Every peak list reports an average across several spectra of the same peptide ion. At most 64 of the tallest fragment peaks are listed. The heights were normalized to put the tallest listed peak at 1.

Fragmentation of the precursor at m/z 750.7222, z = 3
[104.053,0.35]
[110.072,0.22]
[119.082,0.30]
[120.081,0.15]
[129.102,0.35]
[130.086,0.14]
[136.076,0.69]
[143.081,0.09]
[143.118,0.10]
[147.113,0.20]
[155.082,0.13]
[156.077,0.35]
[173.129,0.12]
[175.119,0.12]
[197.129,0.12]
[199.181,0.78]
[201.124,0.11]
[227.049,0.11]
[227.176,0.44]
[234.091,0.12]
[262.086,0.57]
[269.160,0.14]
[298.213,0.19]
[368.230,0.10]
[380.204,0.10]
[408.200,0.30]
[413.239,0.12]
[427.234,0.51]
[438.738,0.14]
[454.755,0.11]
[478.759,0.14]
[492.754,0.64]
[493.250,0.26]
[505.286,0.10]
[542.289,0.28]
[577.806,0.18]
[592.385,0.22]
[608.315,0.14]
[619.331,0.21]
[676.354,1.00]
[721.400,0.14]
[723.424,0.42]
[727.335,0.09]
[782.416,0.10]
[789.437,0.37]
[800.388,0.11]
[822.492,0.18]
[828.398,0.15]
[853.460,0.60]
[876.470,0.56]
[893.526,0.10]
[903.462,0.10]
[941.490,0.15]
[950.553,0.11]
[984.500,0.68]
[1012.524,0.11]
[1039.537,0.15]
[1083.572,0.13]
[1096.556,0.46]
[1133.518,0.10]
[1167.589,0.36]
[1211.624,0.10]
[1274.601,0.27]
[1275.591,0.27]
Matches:
  TC[Carbamidomethyl]PKPVVAMVAGYSIGGGHVLH, confident
Intensity explained: 61%; Backbone bonds with an ion: 15 of 21; Protein's organism: Escherichia coli
Ion assignments: 104.053 [M immonium], 110.072 [H immonium], 136.076 [Y immonium], 156.077 [y1], 173.129 [internal SI-CO], 197.129 [internal PV], 201.124 [internal SI], 234.091 [a2], 262.086 [b2], 269.160 [y2], 368.230 [y3], 427.234 [b8++], 438.738 [y9++], 492.754 [b9++], 493.250 [b9++ isotope], 505.286 [y4], 542.289 [b10++], 577.806 [b11++], 592.385 [internal PKPVVA], 619.331 [y6], 676.354 [y7], 782.416 [b7], 789.437 [y8], 853.460 [b8], 876.470 [y9], 984.500 [b9], 1039.537 [y10], 1083.572 [b10], 1096.556 [y11], 1167.589 [y12], 1211.624 [b12]

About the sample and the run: Derived from Escherichia coli. For these spectra the fragmentation method was HCD.